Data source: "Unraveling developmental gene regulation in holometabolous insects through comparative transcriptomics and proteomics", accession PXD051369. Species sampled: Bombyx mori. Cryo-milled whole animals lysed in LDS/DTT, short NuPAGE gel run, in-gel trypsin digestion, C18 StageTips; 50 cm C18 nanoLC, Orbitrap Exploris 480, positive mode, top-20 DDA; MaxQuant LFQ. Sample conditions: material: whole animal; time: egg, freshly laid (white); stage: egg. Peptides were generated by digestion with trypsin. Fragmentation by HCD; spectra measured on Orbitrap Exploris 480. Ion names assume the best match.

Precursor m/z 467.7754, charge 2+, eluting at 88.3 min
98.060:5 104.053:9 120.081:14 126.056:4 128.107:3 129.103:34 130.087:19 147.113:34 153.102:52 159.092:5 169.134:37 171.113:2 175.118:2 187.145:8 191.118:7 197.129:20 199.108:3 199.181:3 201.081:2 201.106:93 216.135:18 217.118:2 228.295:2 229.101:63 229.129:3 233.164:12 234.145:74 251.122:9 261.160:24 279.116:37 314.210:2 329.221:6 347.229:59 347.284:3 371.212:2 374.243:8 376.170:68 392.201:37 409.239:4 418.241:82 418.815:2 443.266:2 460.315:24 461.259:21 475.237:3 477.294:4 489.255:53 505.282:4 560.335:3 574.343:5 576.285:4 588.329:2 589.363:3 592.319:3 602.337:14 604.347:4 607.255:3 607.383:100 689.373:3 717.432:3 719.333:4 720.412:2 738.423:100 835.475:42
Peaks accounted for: 738.423 is y6, 607.383 is y5, 201.106 is int. PM-CO, 418.241 is y7++, 234.145 is y2, 376.170 is int. PMF, 229.101 is int. PM, 347.229 is y3, 489.255 is int. PMFI, 835.475 is y7, 392.201 is int. MFI, 169.134 is a2, 279.116 is int. MF, 129.103 is y1-H2O, 147.113 is y1, 460.315 is y4, 261.160 is int. FI, 197.129 is b2, 130.087 is y1-NH3, 216.135 is y2-H2O, 602.337 is int. PMFII, 120.081 is immonium F, 233.164 is int. FI-CO, 251.122 is int. MF-CO, 104.053 is immonium M, 374.243 is int. FII, 329.221 is y3-H2O, 409.239 is y7-H2O++, 505.282 is int. MFII, 689.373 is int. PMFIIS, 475.237 is b4, 314.210 is int. IIS, 720.412 is y6-H2O, 217.118 is y2-NH3
Peptide: VPMFIISK
Probability correct: 99%
Close rivals: n/a
Molecular formula: C45H75N9O10S; Calculated monoisotopic mass: 933.5358 Da; Precursor mass error: +0.5 ppm; Bond coverage: 7 of 7; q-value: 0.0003; Precursor neutral mass: 933.536 Da; Order not shown by the fragments: none